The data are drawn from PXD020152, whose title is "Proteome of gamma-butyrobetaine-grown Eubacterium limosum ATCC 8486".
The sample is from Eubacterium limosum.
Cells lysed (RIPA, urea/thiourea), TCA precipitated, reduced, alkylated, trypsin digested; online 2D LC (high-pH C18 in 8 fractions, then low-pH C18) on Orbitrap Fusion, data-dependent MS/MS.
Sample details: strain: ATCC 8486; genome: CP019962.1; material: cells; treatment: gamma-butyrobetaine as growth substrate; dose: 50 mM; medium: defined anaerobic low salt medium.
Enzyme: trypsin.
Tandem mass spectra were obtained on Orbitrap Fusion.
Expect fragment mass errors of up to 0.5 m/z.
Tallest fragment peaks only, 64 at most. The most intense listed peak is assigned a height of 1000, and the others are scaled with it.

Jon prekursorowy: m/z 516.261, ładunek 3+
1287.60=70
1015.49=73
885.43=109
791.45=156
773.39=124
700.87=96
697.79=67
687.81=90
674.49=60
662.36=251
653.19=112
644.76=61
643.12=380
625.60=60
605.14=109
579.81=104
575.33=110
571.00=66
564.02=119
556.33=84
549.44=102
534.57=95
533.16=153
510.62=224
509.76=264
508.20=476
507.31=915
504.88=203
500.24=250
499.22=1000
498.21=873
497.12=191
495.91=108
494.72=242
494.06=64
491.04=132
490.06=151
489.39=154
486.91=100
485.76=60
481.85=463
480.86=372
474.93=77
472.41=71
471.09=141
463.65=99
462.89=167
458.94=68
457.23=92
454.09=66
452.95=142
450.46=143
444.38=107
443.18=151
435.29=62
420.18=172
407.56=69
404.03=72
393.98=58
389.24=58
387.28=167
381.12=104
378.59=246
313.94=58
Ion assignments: 420.18 = y3 +C[Carbamidomethyl]LK, 533.16 = y4 +L, 662.36 = y5 +E, 791.45 = y6 +E, 452.95 = y7++ +L, 509.76 = y8++ +L, 687.81 = y11++ +DIE, 643.12 = b6, 378.59 = b7++ +L, 885.43 = b8 +E, 443.18 = b8++, 507.31 = b9++ +E, 1287.60 = b11 +LC[Carbamidomethyl], 700.87 = b12++ +L, 387.28 = y6-H2O++
Best match: DGDIELLEELC[Carbamidomethyl]LK
Est. probability: 99%
Alternative assignments: nothing close
Share of listed intensity explained: 30% | Backbone bonds with an ion: 9 of 12 | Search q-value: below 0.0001